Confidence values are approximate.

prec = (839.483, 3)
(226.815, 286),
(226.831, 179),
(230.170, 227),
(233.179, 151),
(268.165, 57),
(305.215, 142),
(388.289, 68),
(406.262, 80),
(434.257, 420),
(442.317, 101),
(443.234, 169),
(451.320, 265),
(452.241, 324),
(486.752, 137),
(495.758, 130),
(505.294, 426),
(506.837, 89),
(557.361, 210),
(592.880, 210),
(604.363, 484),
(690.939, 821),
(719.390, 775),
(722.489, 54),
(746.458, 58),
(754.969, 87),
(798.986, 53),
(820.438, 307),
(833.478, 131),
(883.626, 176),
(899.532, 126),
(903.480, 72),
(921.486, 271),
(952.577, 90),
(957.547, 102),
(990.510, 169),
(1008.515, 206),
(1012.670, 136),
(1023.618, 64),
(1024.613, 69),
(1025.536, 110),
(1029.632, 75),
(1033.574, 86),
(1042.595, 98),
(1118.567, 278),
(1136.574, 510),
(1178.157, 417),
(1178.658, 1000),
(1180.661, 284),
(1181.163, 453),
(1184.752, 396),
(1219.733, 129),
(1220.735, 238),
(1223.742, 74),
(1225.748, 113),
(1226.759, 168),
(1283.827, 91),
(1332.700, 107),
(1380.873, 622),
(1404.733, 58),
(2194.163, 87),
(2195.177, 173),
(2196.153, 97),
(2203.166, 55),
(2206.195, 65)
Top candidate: [TMTpro]-EAVDTTSQPVATEK[TMTpro]K[TMTpro]
Reliability: 99%
Next best: n/a
Modifications: a TMTpro tag on the N-terminus, a TMTpro tag on K14 and a TMTpro tag on K15; Calculated monoisotopic mass: 2515.4315 Da; Neutral mass: 2515.427 Da; Order not fixed by the main ion series: none
Explained peaks: 690.94 is y7 2+; 719.39 is b4; 1380.87 is y7; 1136.57 is b8; 604.36 is b3; 505.29 is b2; 434.26 is b1; 1184.75 is y5; 820.44 is b5; 1118.57 is b8-H2O; 921.49 is b6; 451.32 is y1; 557.36 is y4 2+; 592.88 is y5 2+; 1008.52 is b7; 883.63 is y2; 990.51 is b7-H2O; 305.22 is whole tag; 1012.67 is y3; 833.48 is p-H2O 3+; 899.53 is y11 2+; 1332.70 is b10; 442.32 is y2 2+; 1283.83 is y6; 506.84 is y3 2+; 754.97 is y8 2+; 1033.57 is b14 2+; 406.26 is a1; 903.48 is b6-H2O; 746.46 is y8-NH3 2+; 268.17 is internal PVA

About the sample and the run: The peptides result from digestion with trypsin. The mass spectrometer used for acquisition was Orbitrap Fusion Lumos.